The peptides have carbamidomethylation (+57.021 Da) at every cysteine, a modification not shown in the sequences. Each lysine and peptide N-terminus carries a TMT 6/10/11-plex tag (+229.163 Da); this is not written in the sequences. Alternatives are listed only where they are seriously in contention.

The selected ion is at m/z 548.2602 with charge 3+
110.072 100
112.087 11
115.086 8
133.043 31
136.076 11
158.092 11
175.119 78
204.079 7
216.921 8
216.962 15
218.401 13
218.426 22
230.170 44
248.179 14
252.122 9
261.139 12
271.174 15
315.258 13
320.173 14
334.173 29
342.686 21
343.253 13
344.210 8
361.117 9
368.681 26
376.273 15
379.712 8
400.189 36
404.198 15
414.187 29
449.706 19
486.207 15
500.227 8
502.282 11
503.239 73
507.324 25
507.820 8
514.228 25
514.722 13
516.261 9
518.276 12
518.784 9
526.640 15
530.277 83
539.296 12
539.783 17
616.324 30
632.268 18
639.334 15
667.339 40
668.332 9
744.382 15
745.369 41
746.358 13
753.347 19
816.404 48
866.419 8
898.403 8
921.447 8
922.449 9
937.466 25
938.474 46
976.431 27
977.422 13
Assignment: NGEHCAELPCAR
Probability: 99%
Mass error: +2.0 ppm; Bonds covered: 8 of 11; Protein match: HSPB1-associated protein 1 (Hspbap1, Q5BKC6); Species: Rattus norvegicus; Order not fixed by the main ion series: G2-E3, P9-A11
Identified fragments: immonium H 110.07, immonium R-17 112.09, immonium C(cam) 133.04, y1-17 158.09, y1 175.12, whole tag 230.17, y4^2 252.12, b4^2 334.17, b1 344.21, int CAE 361.12, y7-17^2 400.19, b5^2 414.19, b6^2 449.71, y4-17 486.21, a3 502.28, y4 503.24, b7^2 514.23, b3 530.28, y5 616.32, b4 667.34, y6 745.37, y7 816.40, b6 898.40, y8 976.43

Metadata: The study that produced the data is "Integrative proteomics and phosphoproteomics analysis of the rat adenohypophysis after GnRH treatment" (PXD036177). The sample was sourced from Rattus norvegicus. The sample: material: adenohypophysis; multiplexed conditions: negative control and GnRH (gonadorelin) treated. The enzyme used for digestion was trypsin. Fragmentation was carried out by HCD, with Q Exactive HF as the instrument.